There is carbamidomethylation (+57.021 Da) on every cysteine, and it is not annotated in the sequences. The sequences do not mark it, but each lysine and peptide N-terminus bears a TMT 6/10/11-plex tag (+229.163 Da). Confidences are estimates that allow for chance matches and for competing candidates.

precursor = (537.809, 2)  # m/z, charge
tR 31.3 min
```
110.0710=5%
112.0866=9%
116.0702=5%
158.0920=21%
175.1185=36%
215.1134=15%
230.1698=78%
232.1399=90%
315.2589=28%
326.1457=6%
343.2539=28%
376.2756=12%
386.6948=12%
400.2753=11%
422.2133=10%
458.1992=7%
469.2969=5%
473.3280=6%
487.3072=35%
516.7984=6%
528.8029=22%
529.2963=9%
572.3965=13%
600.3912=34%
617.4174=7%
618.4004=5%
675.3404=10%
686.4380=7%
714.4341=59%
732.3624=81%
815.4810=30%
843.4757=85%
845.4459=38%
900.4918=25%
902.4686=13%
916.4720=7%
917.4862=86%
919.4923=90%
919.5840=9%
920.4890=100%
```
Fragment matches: 175.1185 -> y1, 232.1399 -> y2, 675.3404 -> y6, 732.3624 -> y7, 343.2539 -> b1, 400.2753 -> b2, 487.3072 -> b3, 600.3912 -> b4, 714.4341 -> b5, 843.4757 -> b6, 900.4918 -> b7, 158.0920 -> y1-17, 215.1134 -> y2-17, 458.1992 -> y4-17, 469.2969 -> b3-18, 315.2589 -> a1, 572.3965 -> a4, 686.4380 -> a5, 815.4810 -> a6, 528.8029 -> precursor-18(2+), 529.2963 -> precursor-17(2+), 112.0866 -> immonium R-17, 230.1698 -> intact tag
Possible sequences:
1. IGSLNEGR	99%
Calculated mass: 1073.6032 Da
Intensity explained: 64%
Backbone bonds with an ion: 7 of 7
Protein: Short/branched chain specific acyl-CoA dehydrogenase, mitochondrial (ACADSB, A0ABI7X857)
Location: 323-330
Organism: Felis catus
Precursor neutral mass: 1073.603 Da
Cleavage: one end was not made by the enzyme

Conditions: The biological source of the sample is Felis catus. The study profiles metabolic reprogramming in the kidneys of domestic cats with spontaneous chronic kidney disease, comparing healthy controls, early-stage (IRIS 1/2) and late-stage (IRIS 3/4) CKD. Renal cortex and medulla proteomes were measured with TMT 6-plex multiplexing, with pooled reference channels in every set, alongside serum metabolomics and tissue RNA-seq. Tissue bead-beaten in RIPA, spiked with beta-lactoglobulin, reduced, alkylated, acetone precipitated, trypsin/Lys-C digested, TMT 6-plex labelled, pooled, RP and SCX cleaned; nanoLC-MS/MS on Orbitrap Fusion Lumos, three injections per TMT set. Experimental condition: material: kidney cortex. Proteins were digested with trypsin. Recorded on Orbitrap Fusion Lumos.